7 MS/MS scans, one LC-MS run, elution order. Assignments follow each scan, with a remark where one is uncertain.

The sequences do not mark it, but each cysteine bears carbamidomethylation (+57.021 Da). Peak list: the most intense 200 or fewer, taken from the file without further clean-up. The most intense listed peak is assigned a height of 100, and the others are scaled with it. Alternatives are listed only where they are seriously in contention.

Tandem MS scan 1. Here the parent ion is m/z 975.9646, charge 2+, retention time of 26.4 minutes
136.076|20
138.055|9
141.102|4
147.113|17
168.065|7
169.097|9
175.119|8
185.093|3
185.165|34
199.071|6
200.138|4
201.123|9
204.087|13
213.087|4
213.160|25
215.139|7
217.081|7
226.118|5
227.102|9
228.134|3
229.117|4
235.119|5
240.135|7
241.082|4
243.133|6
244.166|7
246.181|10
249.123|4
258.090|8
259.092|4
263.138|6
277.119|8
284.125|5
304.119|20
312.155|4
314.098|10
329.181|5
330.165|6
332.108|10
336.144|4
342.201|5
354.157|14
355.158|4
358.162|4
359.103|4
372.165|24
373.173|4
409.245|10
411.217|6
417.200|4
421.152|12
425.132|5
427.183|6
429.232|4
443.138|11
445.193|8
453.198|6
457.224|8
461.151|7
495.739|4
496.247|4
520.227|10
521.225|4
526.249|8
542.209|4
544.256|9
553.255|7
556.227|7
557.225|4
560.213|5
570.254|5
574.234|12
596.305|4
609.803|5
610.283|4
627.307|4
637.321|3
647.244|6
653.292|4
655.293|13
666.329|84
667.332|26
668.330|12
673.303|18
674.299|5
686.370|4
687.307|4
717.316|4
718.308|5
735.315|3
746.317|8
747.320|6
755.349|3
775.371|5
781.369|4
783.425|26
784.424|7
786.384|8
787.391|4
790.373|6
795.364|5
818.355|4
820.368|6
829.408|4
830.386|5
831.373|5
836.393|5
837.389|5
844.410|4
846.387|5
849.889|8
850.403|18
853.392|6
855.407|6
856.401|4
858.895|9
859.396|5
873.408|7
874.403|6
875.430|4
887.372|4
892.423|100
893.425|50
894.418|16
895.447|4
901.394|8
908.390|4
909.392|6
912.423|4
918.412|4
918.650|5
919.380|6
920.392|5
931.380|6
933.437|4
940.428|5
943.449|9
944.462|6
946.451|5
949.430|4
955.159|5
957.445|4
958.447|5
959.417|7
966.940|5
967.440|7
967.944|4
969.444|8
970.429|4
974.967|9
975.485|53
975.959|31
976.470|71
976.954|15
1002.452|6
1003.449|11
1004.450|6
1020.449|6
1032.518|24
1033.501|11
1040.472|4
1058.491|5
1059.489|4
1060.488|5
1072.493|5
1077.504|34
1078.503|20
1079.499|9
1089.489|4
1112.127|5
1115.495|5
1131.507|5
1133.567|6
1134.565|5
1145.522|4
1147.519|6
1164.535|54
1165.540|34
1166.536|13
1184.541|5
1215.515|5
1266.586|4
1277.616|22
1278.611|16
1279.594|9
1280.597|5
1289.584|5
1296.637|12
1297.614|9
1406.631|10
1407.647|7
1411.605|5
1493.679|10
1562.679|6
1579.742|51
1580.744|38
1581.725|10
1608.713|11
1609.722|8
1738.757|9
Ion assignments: 892.423: y7, 666.329: y5, 1164.535: y10, 893.425: y7 M+1, 1077.504: y9, 1165.540: y10 M+1, 185.165: a2, 667.332: y5 M+1, 213.160: b2, 1277.616: y11, 136.076: Y immonium, 1078.503: y9 M+1, 673.303: b6, 147.113: y1, 1278.611: y11 M+1, 1166.536: y10 M+2, 655.293: b6-H2O, 421.152: int. PCY, 668.330: y5 M+2, 1608.713: y14, 1003.449: y8-NH3, 409.245: y3, 314.098: int. EDS-H2O, 332.108: int. EDS, 1493.679: y13, 246.181: y2, 201.123: int. LS, 544.256: b5, 227.102: int. PE, 1079.499: y9 M+2, 526.249: b5-H2O, 258.090: int. PC, 457.224: b4, 786.384: b7, 746.317: int. PEPCYV, 445.193: int. IEDS, 1609.722: y14 M+1, 461.151: int. EDSE, 217.081: int. SE, 873.408: b8, 215.139: int. IE-CO, 967.440: parent-NH3(2+) M+1, 199.071: int. SE-H2O, 855.407: b8-H2O, 1004.450: y8-NH3 M+1, 1147.519: y10-NH3, 243.133: int. IE, 330.165: int. SEL, 647.244: int. PEPCY, 874.403: b8 M+1, 747.320: int. PEPCYV M+1, 263.138: int. YV, 1002.452: y8-H2O, 1058.491: b10, 1060.488: y9-NH3, 795.364: y6, 342.201: b3, 226.118: int. QP, 966.940: parent-NH3(2+), 358.162: int. IED, 1266.586: b12-H2O, 312.155: int. SEL-H2O, 1059.489: b10 M+1, 429.232: a4, 355.158: int. QPE, 912.423: b9-H2O, 1040.472: b10-H2O, 967.944: parent-NH3(2+) M+2, 417.200: int. SELS, 787.391: b7 M+1
Candidate: VIEDSELSGQPEPCYVK via the M+1 peak (prob. 0.99)
Formula: C84H132N20O31S | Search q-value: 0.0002 | Observed mass: 1949.915 Da (M+1 peak)

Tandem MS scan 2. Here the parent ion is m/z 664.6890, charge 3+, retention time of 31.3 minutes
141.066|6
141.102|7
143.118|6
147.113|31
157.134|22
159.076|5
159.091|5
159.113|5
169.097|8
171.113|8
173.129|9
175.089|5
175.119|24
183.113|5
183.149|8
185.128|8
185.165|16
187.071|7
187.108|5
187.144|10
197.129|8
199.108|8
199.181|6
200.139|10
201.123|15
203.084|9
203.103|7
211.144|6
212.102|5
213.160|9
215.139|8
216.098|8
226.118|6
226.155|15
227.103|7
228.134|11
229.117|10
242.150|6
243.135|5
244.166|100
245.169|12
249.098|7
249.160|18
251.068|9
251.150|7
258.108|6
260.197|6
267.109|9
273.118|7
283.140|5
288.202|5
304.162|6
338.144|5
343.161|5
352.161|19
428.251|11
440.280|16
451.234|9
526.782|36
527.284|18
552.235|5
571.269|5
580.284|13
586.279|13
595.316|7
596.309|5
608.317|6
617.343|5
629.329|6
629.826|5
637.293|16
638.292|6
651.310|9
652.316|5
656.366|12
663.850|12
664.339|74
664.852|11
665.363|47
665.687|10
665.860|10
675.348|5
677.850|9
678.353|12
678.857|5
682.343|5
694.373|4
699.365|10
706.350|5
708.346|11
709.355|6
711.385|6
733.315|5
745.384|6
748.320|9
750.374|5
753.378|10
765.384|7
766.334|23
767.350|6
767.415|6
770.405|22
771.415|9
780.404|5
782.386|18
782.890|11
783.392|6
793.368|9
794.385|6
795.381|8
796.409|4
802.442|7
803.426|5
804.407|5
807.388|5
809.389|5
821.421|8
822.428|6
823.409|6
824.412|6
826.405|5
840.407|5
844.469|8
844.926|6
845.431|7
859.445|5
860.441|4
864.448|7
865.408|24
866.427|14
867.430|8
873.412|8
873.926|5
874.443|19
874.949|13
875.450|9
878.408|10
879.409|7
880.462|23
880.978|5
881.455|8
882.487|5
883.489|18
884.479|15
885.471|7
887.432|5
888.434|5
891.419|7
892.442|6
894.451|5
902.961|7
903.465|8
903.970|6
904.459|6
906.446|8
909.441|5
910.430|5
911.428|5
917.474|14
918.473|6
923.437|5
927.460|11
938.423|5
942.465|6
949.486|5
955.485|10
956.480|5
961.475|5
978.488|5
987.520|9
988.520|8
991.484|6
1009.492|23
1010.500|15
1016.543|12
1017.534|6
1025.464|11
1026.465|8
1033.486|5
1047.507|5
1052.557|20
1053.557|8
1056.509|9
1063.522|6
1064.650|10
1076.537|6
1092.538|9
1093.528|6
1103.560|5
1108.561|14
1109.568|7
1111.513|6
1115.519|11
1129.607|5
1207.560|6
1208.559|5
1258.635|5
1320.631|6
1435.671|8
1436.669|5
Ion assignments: 244.166: y2, 147.113: y1, 1009.492: y9, 880.462: y8, 770.405: b7, 157.134: a2, 874.443: b16(2+), 352.161: int. HVD, 883.489: b8, 226.155: y2-H2O, 1010.500: y9 M+1, 1108.561: y10, 874.949: b16(2+) M+1, 245.169: y2 M+1, 656.366: b6, 428.251: b4, 753.378: b7-NH3, 875.450: b16(2+) M+2, 771.415: b7 M+1, 451.234: int. VHVD, 185.128: b2, 1109.568: y10 M+1, 595.316: y5, 991.484: y9-H2O, 343.161: int. LDN
Candidate: AIKDLDNIVEGEVHVDPK via the M+1 peak (prob. 0.99)
Formula: C87H143N23O30 | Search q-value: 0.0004 | Protein match: K Homology domain-containing protein (PMEA_00017153, A0AAU9VSH4) | Observed mass: 1991.045 Da (M+1 peak)

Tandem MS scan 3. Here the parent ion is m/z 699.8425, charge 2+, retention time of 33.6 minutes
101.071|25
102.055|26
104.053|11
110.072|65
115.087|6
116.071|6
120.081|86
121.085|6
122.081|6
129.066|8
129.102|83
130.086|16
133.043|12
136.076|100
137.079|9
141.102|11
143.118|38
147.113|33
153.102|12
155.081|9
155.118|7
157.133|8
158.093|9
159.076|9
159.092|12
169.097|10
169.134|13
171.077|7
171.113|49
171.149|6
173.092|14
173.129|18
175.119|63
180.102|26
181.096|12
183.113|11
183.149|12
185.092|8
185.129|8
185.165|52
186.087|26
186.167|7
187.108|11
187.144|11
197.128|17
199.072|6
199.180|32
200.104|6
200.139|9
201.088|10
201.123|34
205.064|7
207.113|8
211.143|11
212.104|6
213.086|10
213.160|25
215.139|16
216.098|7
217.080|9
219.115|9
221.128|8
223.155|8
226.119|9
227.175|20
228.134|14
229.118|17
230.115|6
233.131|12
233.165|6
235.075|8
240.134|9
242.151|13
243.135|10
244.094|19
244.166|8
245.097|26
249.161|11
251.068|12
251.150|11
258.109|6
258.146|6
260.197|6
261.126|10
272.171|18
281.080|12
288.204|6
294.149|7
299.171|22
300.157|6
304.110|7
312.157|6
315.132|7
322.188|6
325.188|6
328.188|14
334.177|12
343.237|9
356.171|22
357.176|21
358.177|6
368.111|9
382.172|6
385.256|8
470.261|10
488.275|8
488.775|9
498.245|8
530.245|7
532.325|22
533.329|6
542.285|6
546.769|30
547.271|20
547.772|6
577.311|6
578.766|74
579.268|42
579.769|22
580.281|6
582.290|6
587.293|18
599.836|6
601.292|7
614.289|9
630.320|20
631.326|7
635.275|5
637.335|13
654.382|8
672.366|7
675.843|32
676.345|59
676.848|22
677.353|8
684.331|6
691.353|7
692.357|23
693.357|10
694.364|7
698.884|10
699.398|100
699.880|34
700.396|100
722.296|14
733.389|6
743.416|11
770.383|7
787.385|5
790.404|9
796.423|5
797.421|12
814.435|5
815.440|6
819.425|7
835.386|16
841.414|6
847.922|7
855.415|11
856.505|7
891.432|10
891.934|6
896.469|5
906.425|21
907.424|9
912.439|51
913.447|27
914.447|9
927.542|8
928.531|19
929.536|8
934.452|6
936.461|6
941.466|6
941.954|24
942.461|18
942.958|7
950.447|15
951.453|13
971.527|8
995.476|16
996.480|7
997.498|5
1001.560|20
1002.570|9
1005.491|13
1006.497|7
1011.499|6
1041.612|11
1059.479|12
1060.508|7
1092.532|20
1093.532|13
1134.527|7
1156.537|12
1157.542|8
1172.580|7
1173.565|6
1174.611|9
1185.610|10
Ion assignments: 136.076: Y immonium, 120.081: F immonium, 578.766: y9(2+), 175.119: y1, 912.439: y7, 171.113: b2, 579.268: y9(2+) M+1, 143.118: a2, 546.769: y9-CH4SO(2+), 913.447: y7 M+1, 692.357: y5, 579.769: y9(2+) M+2, 532.325: y4, 1092.532: y9-CH4SO, 547.271: y9-CH4SO(2+) M+1, 995.476: y8-CH4SO, 1093.532: y9-CH4SO M+1, 242.151: b3, 1059.479: y8, 133.043: C(cam) immonium, 153.102: b2-H2O, 1156.537: y9, 855.415: y6, 104.053: M immonium, 693.357: y5 M+1, 158.093: y1-NH3, 914.447: y7 M+2, 137.079: Y immonium M+1, 614.289: y10(2+), 498.245: y8-CH4SO(2+), 1157.542: y9 M+1, 996.480: y8-CH4SO M+1, 694.364: y5 M+2, 530.245: y8(2+), 121.085: F immonium M+1, 547.772: y9-CH4SO(2+) M+2, 582.290: y10-CH4SO(2+), 322.188: y2, 533.329: y4 M+1
Candidate: GIAPM(ox)GYCPLFR via the M+1 peak (prob. 0.99)
Formula: C63H96N16O16S2 | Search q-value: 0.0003 | Observed mass: 1397.670 Da (M+1 peak)

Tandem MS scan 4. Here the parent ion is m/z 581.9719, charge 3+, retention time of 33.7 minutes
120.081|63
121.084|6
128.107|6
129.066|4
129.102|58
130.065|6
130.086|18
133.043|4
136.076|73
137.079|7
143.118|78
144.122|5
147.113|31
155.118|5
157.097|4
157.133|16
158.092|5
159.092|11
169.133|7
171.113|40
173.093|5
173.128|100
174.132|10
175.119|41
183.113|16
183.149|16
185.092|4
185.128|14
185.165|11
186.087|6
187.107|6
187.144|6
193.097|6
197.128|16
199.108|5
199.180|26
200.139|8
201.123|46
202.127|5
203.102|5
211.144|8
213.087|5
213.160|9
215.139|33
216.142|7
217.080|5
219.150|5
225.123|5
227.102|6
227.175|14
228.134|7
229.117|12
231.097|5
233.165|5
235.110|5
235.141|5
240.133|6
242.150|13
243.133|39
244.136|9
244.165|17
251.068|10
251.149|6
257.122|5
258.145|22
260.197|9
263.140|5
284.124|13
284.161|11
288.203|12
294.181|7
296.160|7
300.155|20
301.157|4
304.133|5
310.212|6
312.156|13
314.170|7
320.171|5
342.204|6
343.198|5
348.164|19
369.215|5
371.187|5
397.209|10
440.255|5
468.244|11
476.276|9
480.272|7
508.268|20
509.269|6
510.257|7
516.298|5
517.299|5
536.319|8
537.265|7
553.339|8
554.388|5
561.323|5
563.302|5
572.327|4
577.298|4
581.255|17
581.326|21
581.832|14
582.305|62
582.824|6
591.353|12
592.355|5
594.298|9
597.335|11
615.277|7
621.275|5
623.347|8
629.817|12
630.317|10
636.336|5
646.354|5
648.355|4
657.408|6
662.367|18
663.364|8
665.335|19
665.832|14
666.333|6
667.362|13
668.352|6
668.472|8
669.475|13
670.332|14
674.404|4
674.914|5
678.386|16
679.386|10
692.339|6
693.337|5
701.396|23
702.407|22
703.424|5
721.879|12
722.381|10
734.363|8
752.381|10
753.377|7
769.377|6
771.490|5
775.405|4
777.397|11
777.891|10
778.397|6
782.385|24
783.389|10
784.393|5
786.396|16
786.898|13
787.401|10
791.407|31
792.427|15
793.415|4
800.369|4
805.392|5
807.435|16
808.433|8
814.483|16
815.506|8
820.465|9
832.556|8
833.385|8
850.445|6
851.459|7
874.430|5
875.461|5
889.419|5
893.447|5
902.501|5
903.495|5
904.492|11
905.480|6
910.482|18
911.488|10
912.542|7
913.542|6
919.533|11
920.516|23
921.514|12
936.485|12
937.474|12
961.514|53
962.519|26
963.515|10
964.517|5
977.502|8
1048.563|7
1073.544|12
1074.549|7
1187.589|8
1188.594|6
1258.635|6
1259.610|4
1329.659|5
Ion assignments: 143.118: a2, 136.076: Y immonium, 120.081: F immonium, 175.119: y1, 171.113: b2, 782.385: y6, 300.155: b3, 665.335: y11(2+), 910.482: y7, 786.396: y13(2+), 665.832: y11(2+) M+1, 667.362: y5, 786.898: y13(2+) M+1, 721.879: y12(2+), 629.817: y10(2+), 288.203: y2, 1073.544: y8, 777.397: y13-H2O(2+), 911.488: y7 M+1, 722.381: y12(2+) M+1, 783.389: y6 M+1, 630.317: y10(2+) M+1, 787.401: y13(2+) M+2, 594.298: y9(2+), 1187.589: y9, 536.319: y4, 1074.549: y8 M+1, 137.079: Y immonium M+1, 296.160: int. ELA-H2O, 314.170: int. ELA, 666.333: y11(2+) M+2, 342.204: int. VEL, 121.084: F immonium M+1, 1258.635: y10, 1188.594: y9 M+1, 144.122: a2 M+1, 893.447: y7-NH3, 257.122: int. AAN, 158.092: y1-NH3, 1329.659: y11, 784.393: y6 M+2, 301.157: b3 M+1
Candidate: AVELAANYKDMTFIR via the M+2 peak (prob. 0.99)
Formula: C78H124N20O23S | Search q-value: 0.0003 | Observed mass: 1742.894 Da (M+2 peak)

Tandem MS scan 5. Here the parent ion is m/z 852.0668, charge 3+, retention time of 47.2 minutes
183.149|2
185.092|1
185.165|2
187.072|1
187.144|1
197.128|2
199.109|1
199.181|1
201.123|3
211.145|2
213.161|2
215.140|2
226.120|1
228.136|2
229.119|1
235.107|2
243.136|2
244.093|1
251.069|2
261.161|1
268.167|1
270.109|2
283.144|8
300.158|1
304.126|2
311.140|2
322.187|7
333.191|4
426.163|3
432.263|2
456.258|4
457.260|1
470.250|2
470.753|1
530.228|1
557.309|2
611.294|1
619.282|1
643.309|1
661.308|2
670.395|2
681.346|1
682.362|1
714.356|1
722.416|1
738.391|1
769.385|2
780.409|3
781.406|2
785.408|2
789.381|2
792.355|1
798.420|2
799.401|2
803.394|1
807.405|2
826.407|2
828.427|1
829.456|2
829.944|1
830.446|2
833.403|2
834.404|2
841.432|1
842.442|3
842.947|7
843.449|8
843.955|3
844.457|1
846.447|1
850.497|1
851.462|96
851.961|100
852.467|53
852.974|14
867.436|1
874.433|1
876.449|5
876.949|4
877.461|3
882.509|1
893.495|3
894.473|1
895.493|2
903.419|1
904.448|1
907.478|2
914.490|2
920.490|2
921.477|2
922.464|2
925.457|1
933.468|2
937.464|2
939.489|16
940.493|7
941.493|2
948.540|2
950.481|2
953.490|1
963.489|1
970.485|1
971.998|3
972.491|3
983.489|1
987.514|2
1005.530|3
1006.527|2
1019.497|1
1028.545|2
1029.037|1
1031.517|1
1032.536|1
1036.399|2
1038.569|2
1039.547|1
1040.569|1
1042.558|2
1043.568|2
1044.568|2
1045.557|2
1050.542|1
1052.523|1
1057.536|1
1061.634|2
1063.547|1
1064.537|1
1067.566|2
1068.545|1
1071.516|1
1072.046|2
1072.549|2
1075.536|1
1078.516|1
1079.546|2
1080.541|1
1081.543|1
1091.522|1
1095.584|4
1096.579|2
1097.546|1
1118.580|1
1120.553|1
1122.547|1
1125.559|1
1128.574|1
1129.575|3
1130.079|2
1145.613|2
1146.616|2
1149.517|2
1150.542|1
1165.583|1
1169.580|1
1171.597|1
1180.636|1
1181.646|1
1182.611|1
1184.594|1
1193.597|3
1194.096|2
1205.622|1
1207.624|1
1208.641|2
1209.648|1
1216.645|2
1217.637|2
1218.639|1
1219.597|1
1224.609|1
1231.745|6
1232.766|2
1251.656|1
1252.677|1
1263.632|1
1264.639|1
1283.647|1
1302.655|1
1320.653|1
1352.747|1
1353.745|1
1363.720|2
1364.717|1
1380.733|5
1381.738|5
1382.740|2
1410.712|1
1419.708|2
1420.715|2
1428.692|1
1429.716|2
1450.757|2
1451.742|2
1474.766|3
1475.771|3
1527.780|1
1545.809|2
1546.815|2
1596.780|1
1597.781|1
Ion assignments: 283.144: a2, 876.449: y16(2+), 876.949: y16(2+) M+1, 333.191: y2, 426.163: b3, 1129.575: y10-NH3 M+1, 1044.568: y9, 1145.613: y10, 1450.757: y13, 311.140: b2, 1216.645: y11, 933.468: y17(2+), 799.401: y14(2+), 1146.616: y10 M+1, 432.263: y3, 1363.720: y12, 1364.717: y12 M+1, 1064.537: y19(2+), 867.436: y16-H2O(2+), 1128.574: y10-NH3, 682.362: y12(2+)
Candidate: FYDFDNPGFSFATGHFTAVVWK via the M+1 peak (prob. 0.98)
Formula: C125H161N27O32 | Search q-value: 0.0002 | Observed mass: 2553.179 Da (M+1 peak)

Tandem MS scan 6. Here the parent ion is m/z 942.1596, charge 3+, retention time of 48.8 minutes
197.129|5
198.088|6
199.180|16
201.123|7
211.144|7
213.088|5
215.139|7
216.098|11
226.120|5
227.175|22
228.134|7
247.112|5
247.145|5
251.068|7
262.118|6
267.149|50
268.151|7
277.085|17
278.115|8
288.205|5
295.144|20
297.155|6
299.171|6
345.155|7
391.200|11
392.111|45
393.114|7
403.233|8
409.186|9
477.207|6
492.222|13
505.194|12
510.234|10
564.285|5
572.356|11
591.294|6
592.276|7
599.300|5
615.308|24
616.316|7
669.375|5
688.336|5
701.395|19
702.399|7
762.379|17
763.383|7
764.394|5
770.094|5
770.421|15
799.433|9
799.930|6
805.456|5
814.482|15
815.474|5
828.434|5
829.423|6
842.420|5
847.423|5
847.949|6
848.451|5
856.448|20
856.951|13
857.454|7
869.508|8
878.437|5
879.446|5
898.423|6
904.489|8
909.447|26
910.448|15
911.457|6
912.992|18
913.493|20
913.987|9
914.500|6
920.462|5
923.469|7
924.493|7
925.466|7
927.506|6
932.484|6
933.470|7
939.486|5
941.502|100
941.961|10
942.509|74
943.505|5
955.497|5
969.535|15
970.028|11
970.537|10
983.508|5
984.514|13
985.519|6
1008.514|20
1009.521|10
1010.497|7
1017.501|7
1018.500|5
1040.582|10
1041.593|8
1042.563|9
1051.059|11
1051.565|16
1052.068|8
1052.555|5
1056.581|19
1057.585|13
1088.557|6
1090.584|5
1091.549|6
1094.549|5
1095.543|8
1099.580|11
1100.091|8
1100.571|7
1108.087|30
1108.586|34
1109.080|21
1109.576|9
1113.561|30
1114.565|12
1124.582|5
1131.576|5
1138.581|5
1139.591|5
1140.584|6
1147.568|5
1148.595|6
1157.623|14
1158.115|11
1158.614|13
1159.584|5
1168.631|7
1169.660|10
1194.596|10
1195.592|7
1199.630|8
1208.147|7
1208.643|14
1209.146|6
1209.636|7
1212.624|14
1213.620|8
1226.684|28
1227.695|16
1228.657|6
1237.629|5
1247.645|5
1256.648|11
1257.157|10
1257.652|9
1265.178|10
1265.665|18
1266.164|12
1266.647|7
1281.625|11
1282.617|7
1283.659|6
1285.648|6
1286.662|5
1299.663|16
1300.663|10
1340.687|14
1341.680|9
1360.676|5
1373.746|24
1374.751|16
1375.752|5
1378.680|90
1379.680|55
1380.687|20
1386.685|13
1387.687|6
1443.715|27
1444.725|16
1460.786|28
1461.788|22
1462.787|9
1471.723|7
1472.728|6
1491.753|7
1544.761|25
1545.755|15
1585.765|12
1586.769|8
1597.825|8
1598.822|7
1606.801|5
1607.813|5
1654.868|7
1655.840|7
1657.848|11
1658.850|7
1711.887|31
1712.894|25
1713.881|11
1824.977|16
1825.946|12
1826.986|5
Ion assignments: 267.149: a2, 1108.586: y20(2+) M+1, 1711.887: y16, 1108.087: y20(2+), 1460.786: y13, 1226.684: y11, 1712.894: y16 M+1, 1373.746: y12, 1461.788: y13 M+1, 1109.080: y20(2+) M+2, 295.144: b2, 913.493: y17(2+) M+1, 856.448: y16(2+), 701.395: y6, 1056.581: y9, 912.992: y17(2+), 1374.751: y12 M+1, 1051.565: y19(2+) M+1, 1824.977: y17, 1227.695: y11 M+1, 969.535: y18(2+), 814.482: y7, 1157.623: y21(2+), 1208.643: y22(2+) M+1, 492.222: b4-H2O, 1057.585: y9 M+1, 856.951: y16(2+) M+1, 1158.614: y21(2+) M+2, 1051.059: y19(2+), 572.356: y5, 1099.580: y20-NH3(2+), 1256.648: y23-NH3(2+), 391.200: int. NYI, 1158.115: y21(2+) M+1, 510.234: b4, 1265.178: y23(2+), 1169.660: y10, 1257.157: y23-NH3(2+) M+1, 1257.652: y23-NH3(2+) M+2, 1462.787: y13 M+2, 799.433: y14(2+), 1109.576: y20(2+) M+3, 1042.563: y19-NH3(2+), 409.186: b3, 913.987: y17(2+) M+2, 1597.825: y14, 1199.630: y22-NH3(2+), 904.489: y17-NH3(2+), 1095.543: b9-NH3, 1052.068: y19(2+) M+2, 1100.091: y20-NH3(2+) M+1, 1654.868: y15, 857.454: y16(2+) M+2, 268.151: a2 M+1, 592.276: b5-NH3, 1208.147: y22(2+), 228.134: int. IGG, 1598.822: y14 M+1, 702.399: y6 M+1, 1209.146: y22(2+) M+2, 591.294: b5-H2O, 799.930: y14(2+) M+1, 288.205: y2, 1375.752: y12 M+2
Candidate: FFNTVNYIIGGHSFGLNQIENGILR via the M+1 peak (prob. 0.99)
Formula: C130H195N35O36 | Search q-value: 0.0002 | Observed mass: 2823.457 Da (M+1 peak)

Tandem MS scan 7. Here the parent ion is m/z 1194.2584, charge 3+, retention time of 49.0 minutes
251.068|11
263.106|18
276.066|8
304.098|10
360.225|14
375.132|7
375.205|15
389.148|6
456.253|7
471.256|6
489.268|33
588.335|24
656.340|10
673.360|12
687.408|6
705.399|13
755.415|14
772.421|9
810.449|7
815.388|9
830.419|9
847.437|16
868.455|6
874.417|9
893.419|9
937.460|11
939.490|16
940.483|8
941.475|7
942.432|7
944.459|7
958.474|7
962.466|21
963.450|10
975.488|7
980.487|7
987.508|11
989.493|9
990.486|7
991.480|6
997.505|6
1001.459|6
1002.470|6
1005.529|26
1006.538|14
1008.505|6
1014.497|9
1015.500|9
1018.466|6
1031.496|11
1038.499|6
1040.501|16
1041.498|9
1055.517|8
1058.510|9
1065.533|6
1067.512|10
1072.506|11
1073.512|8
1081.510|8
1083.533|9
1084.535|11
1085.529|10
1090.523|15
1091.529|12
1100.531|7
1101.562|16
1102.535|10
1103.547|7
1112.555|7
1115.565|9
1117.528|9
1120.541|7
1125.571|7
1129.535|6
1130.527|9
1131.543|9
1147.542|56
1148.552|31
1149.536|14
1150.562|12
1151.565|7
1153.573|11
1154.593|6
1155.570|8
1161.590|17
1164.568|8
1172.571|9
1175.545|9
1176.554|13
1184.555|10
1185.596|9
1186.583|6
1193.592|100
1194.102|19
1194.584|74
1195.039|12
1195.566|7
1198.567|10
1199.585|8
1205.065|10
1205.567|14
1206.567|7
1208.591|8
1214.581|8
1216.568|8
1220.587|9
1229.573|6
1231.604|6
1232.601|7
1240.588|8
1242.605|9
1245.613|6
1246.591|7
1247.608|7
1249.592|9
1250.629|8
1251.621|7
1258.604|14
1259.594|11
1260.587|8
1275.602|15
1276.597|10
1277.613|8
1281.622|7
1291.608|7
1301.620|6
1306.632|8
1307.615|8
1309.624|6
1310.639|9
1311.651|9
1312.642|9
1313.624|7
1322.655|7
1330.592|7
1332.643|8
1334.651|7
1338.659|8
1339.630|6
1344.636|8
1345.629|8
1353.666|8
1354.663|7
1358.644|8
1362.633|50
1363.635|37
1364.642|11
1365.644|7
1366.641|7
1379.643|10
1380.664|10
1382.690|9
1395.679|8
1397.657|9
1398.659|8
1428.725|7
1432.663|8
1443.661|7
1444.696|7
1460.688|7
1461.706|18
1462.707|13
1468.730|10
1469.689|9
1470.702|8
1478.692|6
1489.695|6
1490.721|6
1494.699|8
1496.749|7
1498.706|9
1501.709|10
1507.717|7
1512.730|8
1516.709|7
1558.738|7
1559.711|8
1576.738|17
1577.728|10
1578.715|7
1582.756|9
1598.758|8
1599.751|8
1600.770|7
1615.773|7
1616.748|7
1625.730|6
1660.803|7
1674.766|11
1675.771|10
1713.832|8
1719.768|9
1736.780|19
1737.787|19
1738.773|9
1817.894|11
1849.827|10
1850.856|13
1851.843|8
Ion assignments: 1147.542: y10, 1362.633: y12, 1363.635: y12 M+1, 489.268: y4, 1148.552: y10 M+1, 588.335: y5, 962.466: y8, 1737.787: y15 M+1, 1736.780: y15, 1461.706: y13, 1576.738: y14, 847.437: y7, 1101.562: b10, 1090.523: y9, 1275.602: y11, 375.205: b3, 360.225: y3, 755.415: b7-NH3, 1462.707: y13 M+1, 1091.529: y9 M+1, 673.360: b6, 1364.642: y12 M+2, 1072.506: y9-H2O, 1084.535: b10-NH3, 1276.597: y11 M+1, 656.340: b6-NH3, 1849.827: y16, 1085.529: b10-NH3 M+1, 1577.728: y14 M+1, 830.419: y7-NH3, 1130.527: y10-NH3, 1344.636: y12-H2O, 1559.711: y14-NH3, 1073.512: y9-H2O M+1, 1345.629: y12-H2O M+1, 1558.738: y14-H2O, 1365.644: y12 M+3, 1444.696: y13-NH3, 375.132: int. CDV, 944.459: y8-H2O, 687.408: y6, 471.256: b4-NH3, 997.505: b9-NH3, 1129.535: y10-H2O, 389.148: int. LCD, 1489.695: y27(2+)
Candidate: LNFLNAVQNSPLANYALCDVSQGQDCVVENVK via the M+1 peak (prob. 0.65); or LNFLNAVQNSPLAN(deam)YALCDVSQGQDCVVENVK (prob. 0.20)
Observed mass: 3579.753 Da (M+1 peak)

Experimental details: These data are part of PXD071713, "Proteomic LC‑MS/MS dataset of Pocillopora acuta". Taxonomy: Pocillopora acuta. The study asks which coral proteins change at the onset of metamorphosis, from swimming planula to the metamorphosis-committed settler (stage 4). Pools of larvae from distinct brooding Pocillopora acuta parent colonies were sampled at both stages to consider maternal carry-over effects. Experimental condition: material: whole larvae (pool of 10); time: stage 4 settler. Enzyme: trypsin. For these measurements the instrument was Q Exactive HF and fragmentation was done by HCD.